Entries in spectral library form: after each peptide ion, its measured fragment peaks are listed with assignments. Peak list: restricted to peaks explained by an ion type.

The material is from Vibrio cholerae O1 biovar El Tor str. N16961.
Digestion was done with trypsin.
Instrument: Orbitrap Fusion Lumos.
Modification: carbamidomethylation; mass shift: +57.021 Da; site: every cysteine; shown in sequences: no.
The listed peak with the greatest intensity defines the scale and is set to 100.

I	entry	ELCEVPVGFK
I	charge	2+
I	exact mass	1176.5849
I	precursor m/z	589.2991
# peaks
(102.055, 5) (a1)
(120.081, 10) (imm(F))
(129.103, 14) (y1-H2O)
(133.043, 26) (imm(C(cam)))
(147.113, 9) (y1)
(215.139, 42) (a2)
(225.123, 9) (b2-H2O)
(243.134, 7) (b2)
(254.150, 5) (PVG internal)
(294.183, 5) (y2)
(351.204, 23) (y3)
(385.155, 30) (b3-H2O)
(389.150, 8) (CEV internal)
(401.219, 6) (PVGF internal)
(459.231, 5) (y8-H2O²⁺)
(468.238, 13) (y8²⁺)
(514.198, 12) (b4-H2O)
(547.325, 100) (y5)
(646.394, 31) (y6)
(757.424, 7) (y7-H2O)
(775.438, 32) (y7)
(935.467, 40) (y8)
END
Estimated confidence: 99%

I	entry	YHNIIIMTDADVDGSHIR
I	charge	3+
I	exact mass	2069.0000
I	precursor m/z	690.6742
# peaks
(104.053, 19) (imm(M))
(110.072, 13) (imm(H))
(136.076, 7) (imm(Y))
(175.119, 17) (y1)
(187.072, 7) (DA internal)
(199.181, 9) (II-CO internal)
(200.140, 15) (NI-CO internal)
(217.083, 15) (TD internal)
(227.176, 10) (II internal)
(228.135, 16) (NI internal)
(273.135, 11) (a2)
(285.162, 8) (y5²⁺)
(288.203, 9) (y2)
(301.130, 68) (b2)
(341.219, 17) (NII internal)
(342.675, 8) (y6²⁺)
(348.124, 7) (MTD internal)
(392.210, 8) (y7²⁺)
(403.147, 10) (TDAD internal)
(415.173, 38) (b3)
(425.263, 10) (y3)
(512.297, 8) (y4)
(528.258, 49) (b4)
(569.317, 82) (y5)
(613.345, 13) (a5)
(641.342, 63) (b5)
(667.320, 7) (y6-NH3)
(684.344, 100) (y6)
(754.426, 53) (b6)
(783.413, 46) (y7)
(885.466, 15) (b7)
(898.440, 49) (y8)
(969.478, 32) (y9)
(1084.505, 30) (y10)
(1185.552, 32) (y11)
(1316.594, 17) (y12)
(1429.681, 7) (y13)
END
Estimated confidence: 99%

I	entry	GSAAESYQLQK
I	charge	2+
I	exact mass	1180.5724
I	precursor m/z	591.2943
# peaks
(129.103, 61) (y1-H2O)
(130.087, 56) (y1-NH3)
(136.076, 28) (imm(Y))
(147.113, 82) (y1)
(198.087, 83) (b3-H2O)
(216.098, 28) (b3)
(258.144, 16) (y2-NH3)
(275.170, 21) (y2)
(287.136, 24) (b4)
(388.256, 27) (y3)
(516.316, 17) (y4)
(679.378, 31) (y5)
(766.409, 100) (y6)
(877.448, 17) (y7-H2O)
(878.428, 14) (y7-NH3)
(895.452, 91) (y7)
(966.489, 68) (y8)
END
Estimated confidence: 99%

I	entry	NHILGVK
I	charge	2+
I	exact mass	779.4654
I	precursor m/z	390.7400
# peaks
(110.072, 46) (imm(H))
(129.102, 91) (y1-H2O)
(130.087, 67) (y1-NH3)
(147.113, 80) (y1)
(157.097, 7) (GV internal)
(199.180, 5) (IL-CO internal)
(223.155, 8) (HI-CO internal)
(224.114, 10) (a2)
(227.176, 7) (IL internal)
(235.083, 68) (b2-NH3)
(246.182, 12) (y2)
(251.150, 14) (HI internal)
(252.109, 100) (b2)
(284.198, 14) (ILG internal)
(303.204, 29) (y3)
(333.719, 41) (y6²⁺)
(348.166, 18) (b3-NH3)
(365.193, 37) (b3)
(382.227, 17) (p-NH3²⁺)
(416.288, 41) (y4)
(461.252, 6) (b4-NH3)
(478.279, 5) (b4)
(518.272, 17) (b5-NH3)
(529.370, 48) (y5)
(535.299, 27) (b5)
(617.337, 5) (b6-NH3)
(634.366, 7) (b6)
END
Estimated confidence: 99%